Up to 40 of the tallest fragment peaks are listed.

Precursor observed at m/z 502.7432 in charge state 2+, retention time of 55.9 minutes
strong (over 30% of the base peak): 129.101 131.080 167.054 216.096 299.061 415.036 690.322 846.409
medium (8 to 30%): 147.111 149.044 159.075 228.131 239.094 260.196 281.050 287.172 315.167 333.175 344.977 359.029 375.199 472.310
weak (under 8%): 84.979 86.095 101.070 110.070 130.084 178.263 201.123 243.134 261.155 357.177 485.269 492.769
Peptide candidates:
#1 SAGVWENNK (0.99)
Modifications: none
Calculated monoisotopic mass: 1003.4723 Da
Precursor mass error: -0.5 ppm
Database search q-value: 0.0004
Residues the ladder does not order: S1-A2, W5-E6
Labelled peaks: y1 (147.111); y2 (261.155); y3 (375.199); y5 (690.322); y7 (846.409); b2 (159.075); b3 (216.096); b4 (315.167); y1-H2O (129.101); y1-NH3 (130.084); a2 (131.080); a4 (287.172)

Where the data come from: Experimental condition: organism: Saccharomyces cerevisiae. enzyme=trypsin. The fragments were produced by HCD.